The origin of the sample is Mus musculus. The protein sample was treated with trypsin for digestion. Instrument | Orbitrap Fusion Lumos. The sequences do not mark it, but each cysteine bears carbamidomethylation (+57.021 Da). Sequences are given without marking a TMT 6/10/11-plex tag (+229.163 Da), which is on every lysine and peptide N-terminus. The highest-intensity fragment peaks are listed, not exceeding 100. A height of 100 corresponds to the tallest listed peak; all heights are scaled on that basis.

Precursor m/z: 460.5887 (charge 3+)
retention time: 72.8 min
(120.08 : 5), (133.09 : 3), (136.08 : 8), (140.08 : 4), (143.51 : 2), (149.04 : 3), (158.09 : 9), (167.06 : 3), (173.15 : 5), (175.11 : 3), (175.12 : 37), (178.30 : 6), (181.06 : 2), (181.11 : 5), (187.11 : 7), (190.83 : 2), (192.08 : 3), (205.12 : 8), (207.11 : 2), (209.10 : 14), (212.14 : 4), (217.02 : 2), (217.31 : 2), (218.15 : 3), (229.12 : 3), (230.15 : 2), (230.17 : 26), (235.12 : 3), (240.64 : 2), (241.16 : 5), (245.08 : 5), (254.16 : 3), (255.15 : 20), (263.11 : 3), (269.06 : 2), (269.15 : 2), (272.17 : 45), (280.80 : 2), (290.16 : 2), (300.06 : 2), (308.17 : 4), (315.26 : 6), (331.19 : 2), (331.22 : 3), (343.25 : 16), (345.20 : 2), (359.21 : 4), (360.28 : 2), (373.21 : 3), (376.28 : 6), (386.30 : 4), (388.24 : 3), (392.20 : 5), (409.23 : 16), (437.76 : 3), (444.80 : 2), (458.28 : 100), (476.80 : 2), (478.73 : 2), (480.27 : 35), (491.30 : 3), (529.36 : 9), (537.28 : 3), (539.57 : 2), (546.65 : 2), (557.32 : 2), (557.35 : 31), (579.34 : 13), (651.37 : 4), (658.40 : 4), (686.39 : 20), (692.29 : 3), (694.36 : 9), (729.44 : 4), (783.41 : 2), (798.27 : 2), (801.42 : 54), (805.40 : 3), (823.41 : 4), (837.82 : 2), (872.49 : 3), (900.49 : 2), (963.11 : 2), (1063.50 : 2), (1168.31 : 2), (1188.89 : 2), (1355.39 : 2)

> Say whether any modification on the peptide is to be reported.
No modification to report.

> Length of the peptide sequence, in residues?
10 residues in total.

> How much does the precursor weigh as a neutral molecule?
The m/z less the proton mass (1.00728), all multiplied by 3, is 1378.744 Da.

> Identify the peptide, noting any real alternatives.
1. LDVEDVAHPR - near certain

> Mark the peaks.
b2 (458.28); b5 (801.42); y2 (272.17); y1 (175.12); y4 (480.27); b3 (557.35); tag ion (230.17); b4 (686.39); y2-17 (255.15); y3 (409.23); b1 (343.25); AH internal (209.10); y5 (579.34); a3 (529.36); y1-17 (158.09); y6 (694.36); y3^2 (205.12); a1 (315.26); y3-17 (392.20); AH-28 internal (181.11); ED internal (245.08); VAH internal (308.17); y7 (823.41); a4 (658.40); a6 (872.49); y2-18 (254.16); HP internal (235.12); VE internal (229.12); y7-18 (805.40); b5-18 (783.41); b6 (900.49); y4^2 (240.64)